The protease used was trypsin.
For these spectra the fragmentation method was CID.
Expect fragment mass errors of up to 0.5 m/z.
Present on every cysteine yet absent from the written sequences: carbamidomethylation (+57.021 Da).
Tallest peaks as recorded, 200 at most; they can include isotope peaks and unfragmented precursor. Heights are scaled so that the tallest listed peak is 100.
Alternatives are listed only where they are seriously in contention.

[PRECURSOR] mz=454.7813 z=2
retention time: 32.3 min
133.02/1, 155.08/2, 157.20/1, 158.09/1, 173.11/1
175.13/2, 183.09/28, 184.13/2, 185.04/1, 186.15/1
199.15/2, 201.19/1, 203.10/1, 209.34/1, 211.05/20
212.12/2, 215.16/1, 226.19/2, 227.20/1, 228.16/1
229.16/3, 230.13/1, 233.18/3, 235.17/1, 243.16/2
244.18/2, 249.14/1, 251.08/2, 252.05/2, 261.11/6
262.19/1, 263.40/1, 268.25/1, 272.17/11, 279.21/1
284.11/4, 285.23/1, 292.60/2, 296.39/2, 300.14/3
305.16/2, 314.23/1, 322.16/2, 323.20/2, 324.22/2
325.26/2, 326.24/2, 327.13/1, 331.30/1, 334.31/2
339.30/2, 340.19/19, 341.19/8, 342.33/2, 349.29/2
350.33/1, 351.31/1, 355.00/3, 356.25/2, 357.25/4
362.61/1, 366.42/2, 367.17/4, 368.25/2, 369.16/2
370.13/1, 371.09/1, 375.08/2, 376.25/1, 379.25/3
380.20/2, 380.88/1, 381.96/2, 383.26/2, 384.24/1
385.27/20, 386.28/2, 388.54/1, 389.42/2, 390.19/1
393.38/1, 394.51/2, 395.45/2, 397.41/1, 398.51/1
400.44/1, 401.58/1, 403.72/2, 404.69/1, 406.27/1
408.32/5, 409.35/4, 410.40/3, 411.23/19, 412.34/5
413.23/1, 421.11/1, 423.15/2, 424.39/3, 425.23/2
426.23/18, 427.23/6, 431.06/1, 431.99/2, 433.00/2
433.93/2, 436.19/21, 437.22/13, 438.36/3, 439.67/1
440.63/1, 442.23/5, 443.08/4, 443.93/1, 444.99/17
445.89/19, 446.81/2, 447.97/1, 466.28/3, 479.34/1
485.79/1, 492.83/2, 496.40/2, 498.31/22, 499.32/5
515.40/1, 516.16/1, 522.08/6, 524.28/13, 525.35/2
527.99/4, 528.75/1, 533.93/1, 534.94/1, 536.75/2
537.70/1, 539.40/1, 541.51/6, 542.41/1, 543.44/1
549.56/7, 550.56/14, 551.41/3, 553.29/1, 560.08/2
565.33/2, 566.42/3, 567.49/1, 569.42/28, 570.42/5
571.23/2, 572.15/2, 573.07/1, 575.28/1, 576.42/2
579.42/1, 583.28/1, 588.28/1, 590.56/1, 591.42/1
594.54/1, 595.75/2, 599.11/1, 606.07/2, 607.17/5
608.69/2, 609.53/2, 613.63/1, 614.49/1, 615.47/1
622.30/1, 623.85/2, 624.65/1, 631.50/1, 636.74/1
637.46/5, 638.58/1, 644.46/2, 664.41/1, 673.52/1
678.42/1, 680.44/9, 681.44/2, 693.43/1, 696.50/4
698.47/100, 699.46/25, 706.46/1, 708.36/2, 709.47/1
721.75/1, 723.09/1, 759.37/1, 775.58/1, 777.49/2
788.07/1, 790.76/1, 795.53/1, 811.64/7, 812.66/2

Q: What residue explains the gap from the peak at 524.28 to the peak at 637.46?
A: Here the gap is 113.18, a match for leucine or isoleucine (L/I) with its residue mass of 113.08.

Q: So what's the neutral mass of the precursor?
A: 907.548 Da; that is (m/z − 1.00728) times 2.

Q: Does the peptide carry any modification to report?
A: Nope.

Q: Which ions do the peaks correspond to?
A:
a2: 183.09
b2: 211.05
y2: 272.17
b3: 340.19
a4: 383.26
y3: 385.27
y3 isotope: 386.28
b4: 411.23
b4 isotope: 412.34
parent-H2O 2+: 445.89
y4: 498.31
y4 isotope: 499.32
b5: 524.28
b5 isotope: 525.35
y5: 569.42
y5 isotope: 570.42
b6: 637.46
b6 isotope: 638.58
y6-H2O: 680.44
y6-H2O isotope: 681.44
y6: 698.47
y6 isotope: 699.46

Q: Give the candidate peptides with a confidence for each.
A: PIEAIIPR, 0.99

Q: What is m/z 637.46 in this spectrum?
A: m/z 637.46 is identified as b6, representing the first 6 residues (PIEAII), charge 1+.

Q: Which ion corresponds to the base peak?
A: m/z 698.47 is assigned as y6, that is, the last 6 residues (EAIIPR), charge 1+.

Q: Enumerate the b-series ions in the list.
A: b2, b3, b4, b5 and b6.